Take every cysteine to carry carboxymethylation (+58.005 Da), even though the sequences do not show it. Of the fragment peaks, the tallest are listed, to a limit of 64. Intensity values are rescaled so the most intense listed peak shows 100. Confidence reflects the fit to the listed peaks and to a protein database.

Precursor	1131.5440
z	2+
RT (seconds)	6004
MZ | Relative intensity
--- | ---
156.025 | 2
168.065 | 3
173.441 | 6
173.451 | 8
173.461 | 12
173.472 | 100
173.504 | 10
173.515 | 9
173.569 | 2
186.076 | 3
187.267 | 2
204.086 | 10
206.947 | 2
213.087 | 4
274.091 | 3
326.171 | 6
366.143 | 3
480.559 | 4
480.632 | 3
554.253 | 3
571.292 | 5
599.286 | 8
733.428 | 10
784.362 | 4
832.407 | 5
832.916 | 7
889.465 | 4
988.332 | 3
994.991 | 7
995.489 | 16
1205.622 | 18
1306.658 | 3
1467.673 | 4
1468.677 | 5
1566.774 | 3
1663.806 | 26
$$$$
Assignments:
733.428 y7
995.489 y9
1205.622 y11
1306.658 y12
1467.673 y13
1566.774 y14
1663.806 y15
832.407 y15++
994.991 y18++
599.286 b5
571.292 a5
326.171 int PDL
832.916 y15++ isotope
1468.677 y13 isotope
Proposed peptide: WSPDLPVCTPITCPPPPTPK
Match probability: 0.90
Mods: only the fixed ones | Matched intensity: 38% | Cleavages seen: 8 of 19 | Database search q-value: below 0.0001 | Observed mass: 2261.073 Da

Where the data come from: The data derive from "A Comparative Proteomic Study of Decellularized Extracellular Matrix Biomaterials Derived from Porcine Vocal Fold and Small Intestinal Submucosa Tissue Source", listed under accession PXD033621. In terms of species, the sample is from Sus scrofa. Conditions of this sample: material: vocal fold; treatment: native (not decellularized). The digestion used trypsin. Instrument used: Orbitrap Fusion.